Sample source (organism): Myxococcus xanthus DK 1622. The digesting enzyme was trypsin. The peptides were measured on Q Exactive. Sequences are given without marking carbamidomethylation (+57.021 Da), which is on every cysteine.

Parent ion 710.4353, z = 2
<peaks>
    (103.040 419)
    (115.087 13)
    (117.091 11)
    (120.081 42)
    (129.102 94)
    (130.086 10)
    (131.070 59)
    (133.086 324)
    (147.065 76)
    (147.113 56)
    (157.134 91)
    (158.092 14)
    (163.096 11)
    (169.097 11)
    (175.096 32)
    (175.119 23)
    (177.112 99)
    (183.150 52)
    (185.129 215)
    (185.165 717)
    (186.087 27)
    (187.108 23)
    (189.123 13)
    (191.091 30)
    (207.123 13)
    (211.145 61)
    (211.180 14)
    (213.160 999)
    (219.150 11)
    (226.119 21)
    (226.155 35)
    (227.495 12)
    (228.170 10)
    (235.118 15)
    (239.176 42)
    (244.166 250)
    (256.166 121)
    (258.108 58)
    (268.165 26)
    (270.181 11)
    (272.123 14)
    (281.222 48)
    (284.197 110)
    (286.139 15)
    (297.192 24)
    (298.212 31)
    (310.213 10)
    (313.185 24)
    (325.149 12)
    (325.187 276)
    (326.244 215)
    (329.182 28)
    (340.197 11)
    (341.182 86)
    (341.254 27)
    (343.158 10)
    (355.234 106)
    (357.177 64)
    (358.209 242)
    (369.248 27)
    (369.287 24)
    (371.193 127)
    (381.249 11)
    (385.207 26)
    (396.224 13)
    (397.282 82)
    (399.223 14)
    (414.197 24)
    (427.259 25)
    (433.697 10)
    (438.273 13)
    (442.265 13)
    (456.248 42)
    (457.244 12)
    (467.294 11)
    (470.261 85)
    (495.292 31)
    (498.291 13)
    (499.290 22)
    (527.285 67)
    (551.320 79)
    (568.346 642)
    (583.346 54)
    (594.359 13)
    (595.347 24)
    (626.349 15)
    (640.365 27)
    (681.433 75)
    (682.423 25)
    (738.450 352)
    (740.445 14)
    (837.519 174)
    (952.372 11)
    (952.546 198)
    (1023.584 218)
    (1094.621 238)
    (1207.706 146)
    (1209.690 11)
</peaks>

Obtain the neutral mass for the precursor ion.
1418.856 Da, the result of (m/z minus 1.00728) times 2.

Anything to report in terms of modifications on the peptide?
Nope.

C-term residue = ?
Residue: lysine (K).

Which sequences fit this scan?
IVIAADVGLPINPK - 0.99

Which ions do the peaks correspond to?
129.102: y1-H2O
130.086: y1-NH3
147.113: y1
157.134: internal IA-CO
183.150: internal LP-CO
185.129: internal IA
185.165: a2
211.145: internal LP
213.160: b2
226.155: y2-H2O
244.166: y2
256.166: internal IAA
258.108: internal AAD
268.165: internal GLP
270.181: internal VGL
272.123: internal DVG
284.197: internal VIA
286.139: internal ADV
325.187: internal PIN
326.244: b3
340.197: y3-H2O
341.182: y3-NH3
355.234: internal VIAA
357.177: internal AADV
358.209: y3
369.287: a4
371.193: internal IAAD
381.249: internal GLPI
385.207: internal DVGL
397.282: b4
438.273: internal LPIN
551.320: y5-NH3
568.346: y5
583.346: b6
595.347: y12-H2O++
681.433: y6
738.450: y7
837.519: y8
952.546: y9
1023.584: y10
1094.621: y11
1207.706: y12

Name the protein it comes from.
Isoquinoline 1-oxidoreductase (BHS09_20225, A0AAE6KTF1), residues 608 to 621 (not unique: other genes encoding it, 1).